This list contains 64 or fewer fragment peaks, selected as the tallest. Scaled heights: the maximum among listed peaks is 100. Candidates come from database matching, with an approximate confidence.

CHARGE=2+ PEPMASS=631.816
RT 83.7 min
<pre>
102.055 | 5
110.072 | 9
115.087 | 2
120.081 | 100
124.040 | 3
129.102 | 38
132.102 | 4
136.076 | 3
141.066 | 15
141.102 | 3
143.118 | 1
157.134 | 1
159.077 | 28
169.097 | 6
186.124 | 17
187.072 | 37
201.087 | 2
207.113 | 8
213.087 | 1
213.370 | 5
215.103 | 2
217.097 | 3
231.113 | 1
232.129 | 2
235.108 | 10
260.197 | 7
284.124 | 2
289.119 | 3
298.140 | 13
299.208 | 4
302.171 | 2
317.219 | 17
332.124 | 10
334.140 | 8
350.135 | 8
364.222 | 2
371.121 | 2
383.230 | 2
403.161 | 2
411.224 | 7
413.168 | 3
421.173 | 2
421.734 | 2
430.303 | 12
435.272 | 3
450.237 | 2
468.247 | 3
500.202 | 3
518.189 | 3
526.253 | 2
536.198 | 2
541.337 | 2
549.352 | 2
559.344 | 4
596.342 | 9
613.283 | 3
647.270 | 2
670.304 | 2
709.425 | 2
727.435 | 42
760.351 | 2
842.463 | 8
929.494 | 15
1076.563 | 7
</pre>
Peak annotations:
y1 +L: 132.102
y2 +K: 260.197
y3 +G: 317.219
y4 +L: 430.303
y5 +E: 559.344
y7 +PA: 727.435
y7++: 364.222
y8 +D: 842.463
y8++: 421.734
y9 +S: 929.494
y10 +F: 1076.563
b2 +GE: 187.072
b3 +F: 334.140
b4 +S: 421.173
b5 +D: 536.198
y3-H2O: 299.208
y5-H2O: 541.337
y7-H2O: 709.425
b4-H2O: 403.161
b5-H2O: 518.189
a2: 159.077
PA-CO internal: 141.102
PA internal: 169.097
GK internal: 186.124
AE internal: 201.087
FS-CO internal: 207.113
DP internal: 213.087
FS-H2O internal: 217.097
FS internal: 235.108
DPA internal: 284.124
PAE internal: 298.140
FSD-H2O internal: 332.124
FSD internal: 350.135
PAEL internal: 411.224
DPAE internal: 413.168
PAELG internal: 468.247
PAELGK internal: 596.342
Imm-E: 102.055
Imm-F: 120.081
Peptide matches:
* GEFSDPAELGKL, highly likely, 90%
Modified residues: none
Elemental formula: C56H87N13O20
Backbone bonds with an ion: 9 of 11
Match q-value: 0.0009
Measured neutral mass: 1261.617 Da

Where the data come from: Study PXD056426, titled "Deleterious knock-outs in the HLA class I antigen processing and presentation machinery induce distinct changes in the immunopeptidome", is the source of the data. Organism: Homo sapiens. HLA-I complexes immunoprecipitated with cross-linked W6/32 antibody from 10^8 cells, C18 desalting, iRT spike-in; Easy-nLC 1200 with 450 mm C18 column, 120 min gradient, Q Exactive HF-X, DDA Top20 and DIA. Sample details: strain: HAP1; material: cultured cells; extract: HLA class I immunopeptides (W6/32 immunoprecipitation). Note that the peptides were measured with no protease digestion. Ion dissociation was performed by HCD.